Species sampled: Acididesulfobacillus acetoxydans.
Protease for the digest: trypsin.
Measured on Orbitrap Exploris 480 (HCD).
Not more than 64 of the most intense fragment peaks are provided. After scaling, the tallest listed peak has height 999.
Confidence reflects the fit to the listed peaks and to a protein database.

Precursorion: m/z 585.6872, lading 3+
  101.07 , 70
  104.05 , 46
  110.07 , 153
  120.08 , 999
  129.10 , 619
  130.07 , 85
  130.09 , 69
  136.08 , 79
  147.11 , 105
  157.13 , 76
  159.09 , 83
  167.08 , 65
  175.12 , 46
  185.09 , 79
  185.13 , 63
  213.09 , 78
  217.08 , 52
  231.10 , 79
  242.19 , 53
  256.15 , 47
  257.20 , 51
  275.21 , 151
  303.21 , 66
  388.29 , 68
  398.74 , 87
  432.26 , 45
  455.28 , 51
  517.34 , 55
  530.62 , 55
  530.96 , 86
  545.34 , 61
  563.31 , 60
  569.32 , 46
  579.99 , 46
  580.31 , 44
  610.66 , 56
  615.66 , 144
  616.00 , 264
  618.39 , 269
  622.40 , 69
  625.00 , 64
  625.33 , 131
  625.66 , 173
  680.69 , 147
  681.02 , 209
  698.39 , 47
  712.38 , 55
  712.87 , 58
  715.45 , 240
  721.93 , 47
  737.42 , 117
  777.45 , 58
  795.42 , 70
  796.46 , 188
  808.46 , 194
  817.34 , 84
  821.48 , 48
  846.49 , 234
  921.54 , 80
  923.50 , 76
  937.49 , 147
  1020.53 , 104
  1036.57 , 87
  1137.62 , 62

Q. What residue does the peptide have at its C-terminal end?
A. Arginine, written R.

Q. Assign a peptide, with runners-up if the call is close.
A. LAQKLNQIMGLIEKR
How sure: 99%
Could also be: n/a

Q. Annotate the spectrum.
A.
imm Q: 101.07
imm M: 104.05
a2: 157.13
y1: 175.12
b2: 185.13
y2: 303.21
b7²⁺: 398.74
y3: 432.26
b8²⁺: 455.28
y4: 545.34
y6: 715.45
y12²⁺: 721.93
y13-NH3²⁺: 777.45
b7: 796.46
y14²⁺: 821.48
y7: 846.49
Likely also present: QGFTNATDLADYLAKK [z=3] - y1 147.11, y2 275.21, y6 737.42, y7 808.46, y8 921.54, y9 1036.57, y10 1137.62